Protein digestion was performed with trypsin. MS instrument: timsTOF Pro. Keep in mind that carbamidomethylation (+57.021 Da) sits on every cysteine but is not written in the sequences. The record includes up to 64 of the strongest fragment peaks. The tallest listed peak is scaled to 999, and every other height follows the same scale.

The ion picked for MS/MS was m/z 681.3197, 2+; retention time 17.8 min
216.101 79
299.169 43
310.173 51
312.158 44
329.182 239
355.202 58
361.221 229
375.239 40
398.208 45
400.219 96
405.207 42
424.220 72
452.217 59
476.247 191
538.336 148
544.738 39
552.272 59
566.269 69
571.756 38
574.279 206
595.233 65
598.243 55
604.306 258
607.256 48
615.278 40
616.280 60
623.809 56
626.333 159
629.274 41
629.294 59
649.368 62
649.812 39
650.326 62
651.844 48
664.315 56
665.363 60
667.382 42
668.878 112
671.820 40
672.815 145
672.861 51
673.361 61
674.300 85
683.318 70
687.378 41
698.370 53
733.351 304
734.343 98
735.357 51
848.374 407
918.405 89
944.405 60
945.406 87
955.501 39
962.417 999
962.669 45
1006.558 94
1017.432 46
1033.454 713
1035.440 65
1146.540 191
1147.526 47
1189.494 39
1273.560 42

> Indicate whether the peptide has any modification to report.
Negative.

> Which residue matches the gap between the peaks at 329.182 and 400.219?
The spacing comes out at 71.037. That corresponds to alanine (A), residue mass 71.037.

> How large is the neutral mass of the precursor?
Take the m/z, subtract 1.00728, multiply what remains by 2, and you get 1360.625 Da.

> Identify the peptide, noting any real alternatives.
1. TNLANDEQDSVR | high

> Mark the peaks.
216.10,b2
312.16,b3-NH3
329.18,b3
361.22,y3
400.22,b4
476.25,y4
604.31,y5
629.29,b6
733.35,y6
848.37,y7
944.41,y8-H2O
962.42,y8
1033.45,y9
1146.54,y10

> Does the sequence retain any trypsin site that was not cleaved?
Zero.

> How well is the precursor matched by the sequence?
A theoretical m/z of 681.3182 puts the error at +2.2 ppm.

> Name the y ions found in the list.
y3, y4, y5, y6, y7, y8, y9 and y10.